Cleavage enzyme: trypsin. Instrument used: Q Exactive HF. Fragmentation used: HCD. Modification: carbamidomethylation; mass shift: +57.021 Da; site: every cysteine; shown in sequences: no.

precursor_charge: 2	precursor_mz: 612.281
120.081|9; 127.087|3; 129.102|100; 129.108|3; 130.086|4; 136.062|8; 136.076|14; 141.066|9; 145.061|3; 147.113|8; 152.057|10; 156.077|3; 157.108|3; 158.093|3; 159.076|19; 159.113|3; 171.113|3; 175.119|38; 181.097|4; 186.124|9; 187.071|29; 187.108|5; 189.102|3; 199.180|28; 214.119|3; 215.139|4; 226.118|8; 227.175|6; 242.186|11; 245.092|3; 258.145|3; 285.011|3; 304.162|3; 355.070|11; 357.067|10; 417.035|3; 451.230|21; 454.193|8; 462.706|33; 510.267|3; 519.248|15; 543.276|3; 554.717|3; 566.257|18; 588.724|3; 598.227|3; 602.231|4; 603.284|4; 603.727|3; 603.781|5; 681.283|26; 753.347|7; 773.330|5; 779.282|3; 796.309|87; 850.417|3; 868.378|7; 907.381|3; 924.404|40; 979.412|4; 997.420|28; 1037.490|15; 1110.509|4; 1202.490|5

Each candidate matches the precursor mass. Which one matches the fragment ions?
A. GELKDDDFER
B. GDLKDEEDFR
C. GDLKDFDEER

Answer: A

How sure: confident
Annotation: 175.119 [y1], 304.162 [y2], 451.230 [y3], 566.257 [y4], 681.283 [y5], 796.309 [y6], 924.404 [y7], 462.706 [y7++], 1037.490 [y8], 519.248 [y8++], 187.071 [b2], 543.276 [b5], 773.330 [b7], 157.108 [y1-H2O], 158.093 [y1-NH3], 779.282 [y6-NH3], 907.381 [y7-NH3], 454.193 [y7-NH3++], 159.076 [a2], 242.186 [int(LK)], 120.081 [imm(F)]